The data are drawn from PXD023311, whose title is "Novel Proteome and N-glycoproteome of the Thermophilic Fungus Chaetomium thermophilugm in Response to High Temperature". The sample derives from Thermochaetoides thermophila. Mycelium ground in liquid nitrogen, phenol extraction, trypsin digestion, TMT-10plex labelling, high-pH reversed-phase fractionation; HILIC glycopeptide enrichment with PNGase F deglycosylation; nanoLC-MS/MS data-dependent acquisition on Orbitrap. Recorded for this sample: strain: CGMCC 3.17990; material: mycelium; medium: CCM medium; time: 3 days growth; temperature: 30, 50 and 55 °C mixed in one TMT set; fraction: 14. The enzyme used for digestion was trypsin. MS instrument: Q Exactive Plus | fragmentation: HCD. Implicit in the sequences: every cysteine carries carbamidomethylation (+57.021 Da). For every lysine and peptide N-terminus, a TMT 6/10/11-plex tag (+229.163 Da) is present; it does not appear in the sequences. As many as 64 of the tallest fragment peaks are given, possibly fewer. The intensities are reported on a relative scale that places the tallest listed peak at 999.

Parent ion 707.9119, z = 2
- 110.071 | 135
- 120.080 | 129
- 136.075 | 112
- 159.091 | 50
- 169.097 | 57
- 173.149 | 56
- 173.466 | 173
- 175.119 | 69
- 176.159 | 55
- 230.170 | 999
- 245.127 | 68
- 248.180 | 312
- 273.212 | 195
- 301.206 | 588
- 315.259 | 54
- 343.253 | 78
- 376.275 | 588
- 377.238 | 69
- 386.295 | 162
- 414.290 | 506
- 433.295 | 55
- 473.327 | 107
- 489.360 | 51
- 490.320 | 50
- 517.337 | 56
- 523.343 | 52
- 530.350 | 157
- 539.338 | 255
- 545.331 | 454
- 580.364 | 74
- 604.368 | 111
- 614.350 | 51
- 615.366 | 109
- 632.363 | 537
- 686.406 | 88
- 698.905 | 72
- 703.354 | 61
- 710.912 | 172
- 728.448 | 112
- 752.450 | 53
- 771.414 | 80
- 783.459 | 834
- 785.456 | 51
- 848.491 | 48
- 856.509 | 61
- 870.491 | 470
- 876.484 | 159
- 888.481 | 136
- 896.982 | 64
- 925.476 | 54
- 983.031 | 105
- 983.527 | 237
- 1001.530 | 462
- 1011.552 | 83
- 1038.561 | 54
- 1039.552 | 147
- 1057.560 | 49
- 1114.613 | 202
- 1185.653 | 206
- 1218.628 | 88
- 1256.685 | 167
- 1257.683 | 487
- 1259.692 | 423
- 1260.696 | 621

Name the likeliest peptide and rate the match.
AIMSPFYK
Posterior probability: 99%
Other possibilities: nothing close

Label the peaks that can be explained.
120.080 immonium F | 136.075 immonium Y | 230.170 tag ion | 245.127 int(PF) | 273.212 a1 | 301.206 b1 | 376.275 y1 | 386.295 a2 | 414.290 b2 | 517.337 a3 | 539.338 y2 | 545.331 b3 | 604.368 a4 | 614.350 b4-H2O | 632.363 b4 | 686.406 y3 | 698.905 p-H2O 2+ | 783.459 y4 | 848.491 a6 | 870.491 y5 | 876.484 b6 | 983.527 y6-H2O | 1001.530 y6 | 1011.552 a7 | 1039.552 b7 | 1114.613 y7

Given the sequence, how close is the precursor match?
A theoretical m/z of 707.9121 puts the error at -0.2 ppm.

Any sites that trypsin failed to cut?
Zero missed sites.

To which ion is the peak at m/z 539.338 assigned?
The m/z 539.338 peak is y2, meaning the last 2 residues (YK), charge 1+.

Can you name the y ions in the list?
y1, y2, y3, y4, y5, y6 and y7.